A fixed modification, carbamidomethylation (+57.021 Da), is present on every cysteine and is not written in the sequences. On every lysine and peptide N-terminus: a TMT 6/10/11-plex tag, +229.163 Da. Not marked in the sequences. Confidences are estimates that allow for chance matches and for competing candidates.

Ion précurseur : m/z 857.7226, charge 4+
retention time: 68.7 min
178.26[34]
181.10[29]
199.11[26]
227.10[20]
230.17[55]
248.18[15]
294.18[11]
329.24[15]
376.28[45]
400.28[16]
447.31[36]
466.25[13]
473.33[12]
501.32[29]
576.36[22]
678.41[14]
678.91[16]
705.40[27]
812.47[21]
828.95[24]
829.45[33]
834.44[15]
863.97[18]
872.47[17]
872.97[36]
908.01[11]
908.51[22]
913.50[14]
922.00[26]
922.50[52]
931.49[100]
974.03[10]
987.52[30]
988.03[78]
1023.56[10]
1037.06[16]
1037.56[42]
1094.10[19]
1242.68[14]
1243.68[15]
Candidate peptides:
1. VATPVDWKEGDSVMVLPTIPEEEAK (99%)
Calculated monoisotopic mass: 3426.8565 Da | Intensity explained: 73% | Neutral mass: 3426.861 Da | Order taken from the database: P4-D6, W7-K8, E9-D11, P17-I19
Explained peaks: internal TP-H2O at 181.10, internal TP at 199.11, internal PE at 227.10, whole tag at 230.17, b1 at 329.24, y1 at 376.28, b2 at 400.28, y2 at 447.31, y6^2+ at 466.25, a3 at 473.33, b3 at 501.32, y3 at 576.36, b8^2+ at 678.41, b8^2+ isotope at 678.91, y4 at 705.40, b6 at 812.47, b11^2+ at 828.95, b11^2+ isotope at 829.45, y5 at 834.44, b12^2+ at 872.47, b12^2+ isotope at 872.97, b13^2+ at 922.00, b13^2+ isotope at 922.50, y6 at 931.49, b14^2+ at 987.52, b15^2+ at 1037.06, y9 at 1242.68, y9 isotope at 1243.68

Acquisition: Taxon: Cricetulus griseus. The study compares the proteomes of antibody-producing Chinese hamster lung (CHL-YN) cells, antibody-producing CHO-K1 cells and Chinese hamster lung tissue. The aim is to find which features of the fast-growing CHL-YN host come from the tissue and which are unique to the cell line. Biological triplicates of each group were TMT10plex-labelled, pooled and fractionated into 24 fractions, so each run holds all groups. Sample conditions: tmt channels: CHO-K1-IgG cells, CHL-YN-IgG cells, lung tissue (triplicates); fraction: 12. Protease: trypsin. Instrument used: Orbitrap Fusion Lumos. Fragmentation used: HCD.